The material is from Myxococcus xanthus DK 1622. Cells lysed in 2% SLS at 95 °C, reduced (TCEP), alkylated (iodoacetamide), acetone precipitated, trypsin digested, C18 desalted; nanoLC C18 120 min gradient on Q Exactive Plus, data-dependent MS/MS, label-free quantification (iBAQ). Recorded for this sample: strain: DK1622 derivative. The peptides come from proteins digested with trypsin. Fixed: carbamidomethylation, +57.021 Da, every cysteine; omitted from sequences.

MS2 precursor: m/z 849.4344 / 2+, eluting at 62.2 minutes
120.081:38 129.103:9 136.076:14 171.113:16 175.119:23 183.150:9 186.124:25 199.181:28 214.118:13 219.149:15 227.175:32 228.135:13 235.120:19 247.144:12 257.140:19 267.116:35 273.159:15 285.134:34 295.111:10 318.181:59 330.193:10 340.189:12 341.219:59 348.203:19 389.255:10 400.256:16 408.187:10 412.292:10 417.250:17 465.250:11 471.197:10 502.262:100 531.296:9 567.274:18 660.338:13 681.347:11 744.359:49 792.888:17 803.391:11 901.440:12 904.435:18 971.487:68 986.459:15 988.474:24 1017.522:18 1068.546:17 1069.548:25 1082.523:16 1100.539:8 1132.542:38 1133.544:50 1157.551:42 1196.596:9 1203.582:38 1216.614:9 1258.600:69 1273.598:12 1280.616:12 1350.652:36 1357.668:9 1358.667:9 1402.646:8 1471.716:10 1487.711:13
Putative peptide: LPHFADLTSVDPTER (probable)
PTMs: none
Theoretical neutral mass: 1696.8420 Da
Mass error: +7.2 ppm
Matched intensity: 35%
Bonds covered: 10 of 14
Protein: Transcription termination factor Rho (rho, Q1D9H4)
Protein's organism: Myxococcus xanthus
Residues the ladder does not order: S9-D11, P12-E14
Identified fragments:
120.081 38 Imm-F
129.103 9 n/a
136.076 14 n/a
171.113 16 n/a
175.119 23 y(1)
183.150 9 a(2)
186.124 25 n/a
199.181 28 n/a
214.118 13 n/a
219.149 15 n/a
227.175 32 n/a
228.135 13 n/a
235.120 19 n/a
247.144 12 n/a
257.140 19 n/a
267.116 35 n/a
273.159 15 n/a
285.134 34 n/a
295.111 10 n/a
318.181 59 n/a
330.193 10 b(3)-H2O
340.189 12 n/a
341.219 59 n/a
348.203 19 b(3)
389.255 10 n/a
400.256 16 n/a
408.187 10 n/a
412.292 10 n/a
417.250 17 n/a
465.250 11 n/a
471.197 10 internal HFAD
502.262 100 y(4)
531.296 9 n/a
567.274 18 n/a
660.338 13 n/a
681.347 11 n/a
744.359 49 y(13)++
792.888 17 y(14)++
803.391 11 y(7)
901.440 12 n/a
904.435 18 y(8)
971.487 68 n/a
986.459 15 n/a
988.474 24 n/a
1017.522 18 y(9)
1068.546 17 n/a
1069.548 25 n/a
1082.523 16 n/a
1100.539 8 n/a
1132.542 38 y(10)
1133.544 50 y(10) 13C
1157.551 42 n/a
1196.596 9 b(11)
1203.582 38 y(11)
1216.614 9 n/a
1258.600 69 n/a
1273.598 12 n/a
1280.616 12 n/a
1350.652 36 y(12)
1357.668 9 n/a
1358.667 9 n/a
1402.646 8 n/a
1471.716 10 n/a
1487.711 13 y(13)
Looks chimeric with: ILNVTGEPVDEMGPVK, 2+, precursor 849.44. Ions: b(2) (227.175); b(3) (341.219); y(4) (400.256); y(5) (531.296); y(6) (660.338); y(9) (971.487); y(11) (1157.551); y(12) (1258.600); y(13) (1357.668); y(14) (1471.716)